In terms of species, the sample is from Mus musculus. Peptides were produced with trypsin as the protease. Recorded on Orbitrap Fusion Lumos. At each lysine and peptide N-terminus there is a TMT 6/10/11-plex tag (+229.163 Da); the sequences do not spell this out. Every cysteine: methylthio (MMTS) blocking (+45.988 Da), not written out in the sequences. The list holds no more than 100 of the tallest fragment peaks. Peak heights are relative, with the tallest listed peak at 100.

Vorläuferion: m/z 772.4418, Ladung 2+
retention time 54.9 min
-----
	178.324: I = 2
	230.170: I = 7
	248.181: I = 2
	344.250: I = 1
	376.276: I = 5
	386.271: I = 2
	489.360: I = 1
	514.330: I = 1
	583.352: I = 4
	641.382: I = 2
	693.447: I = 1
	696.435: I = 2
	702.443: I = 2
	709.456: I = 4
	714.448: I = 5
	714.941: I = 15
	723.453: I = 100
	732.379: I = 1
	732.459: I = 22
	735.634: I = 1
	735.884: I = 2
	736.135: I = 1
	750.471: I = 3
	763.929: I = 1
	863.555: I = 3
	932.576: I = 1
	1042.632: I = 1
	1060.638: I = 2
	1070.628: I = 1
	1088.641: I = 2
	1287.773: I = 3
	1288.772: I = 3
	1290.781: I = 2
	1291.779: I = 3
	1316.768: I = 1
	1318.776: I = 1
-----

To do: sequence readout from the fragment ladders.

The precursor has m/z 772.4418 and charge 2+, which gives a neutral mass of 1542.869 Da.

y series (read from the C-terminus; start 19.018, water plus a proton):
y1 376.276: +357.258 = K(+229.16)
y2 489.360: +113.084 = L/I
y4 693.447: +204.087 = a mass that would fit F + G
y5 750.471: +57.024 = G
y6 863.555: +113.084 = L/I
Gap between the last y ion and the whole peptide (MH+): 680.32 = a stretch that the mass alone does not identify

For the b series, read from the N-terminus and start from a proton (1.007):
b1 386.271: +385.264 = R with the terminal +229.16
b2 514.330: +128.059 = Q

From b 514.330, y 863.555 and the neutral mass: 167.00 = S(+79.97)

These singly charged ions give only part of the sequence: RQS[Phospho]LG{204.087}LK. Mass does not tell L from I, so L stands for either.

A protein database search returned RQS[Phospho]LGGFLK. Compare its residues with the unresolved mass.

The gap of 204.087 is GF, calculated 204.090.
Total: 1542.869 Da calculated, 1542.869 Da from the precursor.

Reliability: 99%
Fragment ions: 230.170 [cleaved tag]; 376.276 [y1]; 386.271 [b1]; 489.360 [y2]; 514.330 [b2]; 583.352 [b3-H3PO4]; 693.447 [y4]; 696.435 [b4-H3PO4]; 723.453 [p-H3PO4^2]; 750.471 [y5]; 763.929 [p-NH3^2]; 863.555 [y6]; 932.576 [y7-H3PO4]; 1060.638 [y8-H3PO4]; 1070.628 [b8-H3PO4]